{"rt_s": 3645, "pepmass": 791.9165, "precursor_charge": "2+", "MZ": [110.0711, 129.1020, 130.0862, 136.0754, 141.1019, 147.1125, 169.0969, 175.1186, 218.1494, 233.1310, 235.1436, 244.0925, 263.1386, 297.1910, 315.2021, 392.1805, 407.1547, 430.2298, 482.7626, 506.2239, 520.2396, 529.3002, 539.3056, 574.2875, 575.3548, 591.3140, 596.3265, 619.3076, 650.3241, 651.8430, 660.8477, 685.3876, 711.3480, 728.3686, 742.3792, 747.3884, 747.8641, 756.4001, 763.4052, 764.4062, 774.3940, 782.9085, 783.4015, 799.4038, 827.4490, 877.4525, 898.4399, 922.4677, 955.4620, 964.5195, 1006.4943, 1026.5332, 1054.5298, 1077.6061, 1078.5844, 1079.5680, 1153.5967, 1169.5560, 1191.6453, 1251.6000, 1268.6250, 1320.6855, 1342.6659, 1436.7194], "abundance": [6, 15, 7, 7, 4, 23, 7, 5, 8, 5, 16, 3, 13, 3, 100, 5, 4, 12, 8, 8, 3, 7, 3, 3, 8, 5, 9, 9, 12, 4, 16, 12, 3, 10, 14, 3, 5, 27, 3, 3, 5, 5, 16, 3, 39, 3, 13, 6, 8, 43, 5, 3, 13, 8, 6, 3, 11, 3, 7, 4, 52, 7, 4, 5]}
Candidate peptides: {"VYENLHAAGVVDPAK": "very high, 99%"}
Chemical formula: C71H111N19O22
Error: +2.1 ppm
Share of listed intensity explained: 76%
Specificity: one end was not made by the enzyme
Order not fixed by the main ion series: H6-A8
Annotated peaks: 147.1125 y1; 218.1494 y2; 315.2021 y3; 430.2298 y4; 529.3002 y5; 685.3876 y7; 964.5195 y10; 482.7626 y10²⁺; 1077.6061 y11; 539.3056 y11²⁺; 1191.6453 y12; 596.3265 y12²⁺; 1320.6855 y13; 660.8477 y13²⁺; 742.3792 y14²⁺; 263.1386 b2; 392.1805 b3; 506.2239 b4; 619.3076 b5; 898.4399 b8; 955.4620 b9; 1054.5298 b10; 1153.5967 b11; 1268.6250 b12; 1436.7194 b14; 129.1020 y1-H2O; 130.0862 y1-NH3; 297.1910 y3-H2O; 651.8430 y13-H2O²⁺; 1251.6000 b12-NH3; 235.1436 a2; 591.3140 a5; 1026.5332 a10; 782.9085 p-H2O²⁺; 783.4015 p-NH3²⁺; 141.1019 internal-PA-CO; 169.0969 internal-PA; 244.0925 internal-EN; 407.1547 internal-YEN; 520.2396 internal-YENL; 110.0711 immonium H; 136.0754 immonium Y

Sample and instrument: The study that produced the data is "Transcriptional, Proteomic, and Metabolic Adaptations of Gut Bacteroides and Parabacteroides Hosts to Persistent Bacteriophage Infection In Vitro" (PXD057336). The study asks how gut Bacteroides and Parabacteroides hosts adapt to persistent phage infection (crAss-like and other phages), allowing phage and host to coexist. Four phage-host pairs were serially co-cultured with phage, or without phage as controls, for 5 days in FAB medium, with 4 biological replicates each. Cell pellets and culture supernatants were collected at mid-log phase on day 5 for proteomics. The enzyme used for digestion was trypsin. Fragment spectra were generated by HCD and measured on Orbitrap Exploris 480.